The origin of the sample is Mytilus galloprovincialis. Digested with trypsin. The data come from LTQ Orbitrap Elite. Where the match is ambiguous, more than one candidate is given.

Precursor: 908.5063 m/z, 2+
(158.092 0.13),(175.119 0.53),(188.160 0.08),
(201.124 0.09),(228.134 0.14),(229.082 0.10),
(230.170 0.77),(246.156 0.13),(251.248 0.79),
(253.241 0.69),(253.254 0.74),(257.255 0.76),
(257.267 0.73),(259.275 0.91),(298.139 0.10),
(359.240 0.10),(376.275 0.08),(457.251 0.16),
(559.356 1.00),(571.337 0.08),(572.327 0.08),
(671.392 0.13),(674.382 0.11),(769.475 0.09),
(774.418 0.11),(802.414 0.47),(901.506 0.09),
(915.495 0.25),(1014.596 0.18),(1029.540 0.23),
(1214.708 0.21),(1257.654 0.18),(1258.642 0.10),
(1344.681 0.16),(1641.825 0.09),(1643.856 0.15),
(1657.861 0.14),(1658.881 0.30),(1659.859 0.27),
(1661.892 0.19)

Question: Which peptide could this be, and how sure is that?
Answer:
1) [Acetyl]-ADTDK[TMT6plex]LNIDSIIAR (very high)

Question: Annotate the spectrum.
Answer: 559.356 (y5), 230.170 (tag ion), 175.119 (y1), 802.414 (b5), 915.495 (b6), 1029.540 (b7), 1257.654 (b9), 1014.596 (y9), 1344.681 (b10), 158.092 (y1-NH3), 246.156 (y2), 774.418 (a5), 674.382 (y6), 359.240 (y3), 229.082 (b2), 901.506 (y8)

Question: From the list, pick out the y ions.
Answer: y1, y2, y3, y5, y6, y8 and y9.

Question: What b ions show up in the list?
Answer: b2, b5, b6, b7, b9 and b10.